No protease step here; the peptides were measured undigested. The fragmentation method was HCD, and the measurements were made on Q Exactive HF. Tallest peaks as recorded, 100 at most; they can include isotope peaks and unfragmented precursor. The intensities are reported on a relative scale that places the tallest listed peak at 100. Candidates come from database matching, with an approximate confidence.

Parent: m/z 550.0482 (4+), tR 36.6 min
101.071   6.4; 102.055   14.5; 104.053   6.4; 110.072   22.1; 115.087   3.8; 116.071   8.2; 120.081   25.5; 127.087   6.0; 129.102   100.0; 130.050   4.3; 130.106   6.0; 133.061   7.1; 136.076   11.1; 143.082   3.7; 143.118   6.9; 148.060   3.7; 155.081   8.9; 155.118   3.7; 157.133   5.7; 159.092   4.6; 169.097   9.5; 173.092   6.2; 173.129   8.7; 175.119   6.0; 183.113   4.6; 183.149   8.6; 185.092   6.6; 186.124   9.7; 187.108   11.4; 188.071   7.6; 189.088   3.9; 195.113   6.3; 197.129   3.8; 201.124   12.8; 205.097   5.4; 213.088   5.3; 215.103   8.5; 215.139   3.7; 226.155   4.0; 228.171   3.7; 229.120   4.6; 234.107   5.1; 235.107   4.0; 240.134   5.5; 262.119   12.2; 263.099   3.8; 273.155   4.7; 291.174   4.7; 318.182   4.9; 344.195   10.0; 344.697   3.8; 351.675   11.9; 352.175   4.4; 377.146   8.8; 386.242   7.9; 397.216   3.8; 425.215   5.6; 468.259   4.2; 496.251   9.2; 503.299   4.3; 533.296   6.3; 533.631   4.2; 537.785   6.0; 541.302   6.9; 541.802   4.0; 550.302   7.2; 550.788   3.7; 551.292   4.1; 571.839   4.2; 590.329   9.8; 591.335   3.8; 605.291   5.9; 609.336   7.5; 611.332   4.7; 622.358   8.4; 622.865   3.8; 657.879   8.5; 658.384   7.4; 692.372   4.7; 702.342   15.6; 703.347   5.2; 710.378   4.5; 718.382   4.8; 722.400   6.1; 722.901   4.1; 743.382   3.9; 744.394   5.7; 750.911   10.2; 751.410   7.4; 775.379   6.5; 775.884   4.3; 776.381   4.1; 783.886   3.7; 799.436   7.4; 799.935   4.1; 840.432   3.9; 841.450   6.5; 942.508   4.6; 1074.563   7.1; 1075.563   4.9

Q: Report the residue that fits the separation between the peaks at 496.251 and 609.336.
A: A residue mass of 113.084, that of leucine or isoleucine (L/I), matches the observed gap of 113.085.

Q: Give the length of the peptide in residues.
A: The peptide is 21 residues long.

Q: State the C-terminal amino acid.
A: W = tryptophan.

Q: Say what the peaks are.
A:
y1 +W	205.097
y2 +L	318.182
y4 +GK	503.299
y5 +S	590.329
y6++ +P	344.195
b2 +ST	189.088
b4 +VH	425.215
b5 +A	496.251
b6 +I	609.336
b7 +T	710.378
b7-H2O	692.372
b12-H2O++	611.332
b14-H2O++	718.382
a5	468.259
immonium Q	101.071
immonium H	110.072
immonium W	159.092
y6++ iso1	344.697
y5 iso1	591.335

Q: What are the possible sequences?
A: {"STVHAITATQKTVDGPSGKLW": 0.99}

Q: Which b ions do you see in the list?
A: b2, b4, b5, b6 and b7.

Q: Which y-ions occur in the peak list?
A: y1, y2, y4, y5 and y6.

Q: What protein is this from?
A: Glyceraldehyde-3-phosphate dehydrogenase (D7RF66), residues 174 to 194.

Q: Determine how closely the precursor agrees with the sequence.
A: By calculation the m/z is 550.0457, which means an error of +4.5 ppm.